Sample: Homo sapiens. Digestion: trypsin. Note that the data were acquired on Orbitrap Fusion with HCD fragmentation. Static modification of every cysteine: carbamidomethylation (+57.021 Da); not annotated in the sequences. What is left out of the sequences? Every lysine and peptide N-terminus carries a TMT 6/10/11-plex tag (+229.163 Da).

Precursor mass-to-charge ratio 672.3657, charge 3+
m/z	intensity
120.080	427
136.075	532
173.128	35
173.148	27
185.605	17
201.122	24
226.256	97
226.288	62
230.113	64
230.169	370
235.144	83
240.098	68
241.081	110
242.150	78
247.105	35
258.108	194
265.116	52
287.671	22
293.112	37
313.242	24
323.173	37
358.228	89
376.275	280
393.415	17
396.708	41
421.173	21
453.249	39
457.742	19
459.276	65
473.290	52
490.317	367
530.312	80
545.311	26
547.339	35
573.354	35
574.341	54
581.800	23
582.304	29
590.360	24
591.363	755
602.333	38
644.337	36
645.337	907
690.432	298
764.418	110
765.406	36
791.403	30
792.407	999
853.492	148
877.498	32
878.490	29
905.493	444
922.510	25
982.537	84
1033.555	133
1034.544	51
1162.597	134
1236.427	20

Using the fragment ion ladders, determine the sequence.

A neutral mass of 2014.075 Da follows from the precursor at m/z 672.3657 with charge 3+.

In the y series, reading runs from the C-terminus and begins at water plus a proton (19.018):
y1 376.275: +357.257 = K(+229.16)
y2 490.317: +114.042 = N
y3 591.363: +101.046 = T
y4 690.432: +99.069 = V
y5 853.492: +163.060 = Y
y6 982.537: +129.045 = E
Difference between MH+ and the last y ion: 1032.55 = unidentified residues

Beginning at a proton (1.007), read the b ions from the N-terminus:
b1 358.228: +357.221 = Q with the terminal +229.16
b2 459.276: +101.048 = T
b3 530.312: +71.036 = A
b4 645.337: +115.025 = D
b5 792.407: +147.070 = F
b6 905.493: +113.086 = L/I
b7 1033.555: +128.062 = Q
b8 1162.597: +129.042 = E

The matched peptide is QTADFLQEYVTNK, calculated mass 2014.078 Da. The steps do not tell L from I, so the letters chosen there are not shown by the ladders.

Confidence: confident, 99%
Ions assigned:
imm. F	120.08
imm. Y	136.08
int VT-CO	173.13
int VT	201.12
int QE-CO	230.11
whole tag	230.17
int QE-H2O	240.10
int LQ	242.15
int QE	258.11
int EY-CO	265.12
y3-NH3++	287.67
int EY	293.11
b1	358.23
y1	376.28
int QEY	421.17
b2	459.28
y2-NH3	473.29
y2	490.32
b3	530.31
y3-H2O	573.35
y3-NH3	574.34
y3	591.36
b4	645.34
y4	690.43
b5	792.41
y5	853.49
a6	877.50
b6	905.49
y6	982.54
b7	1033.56
b8	1162.60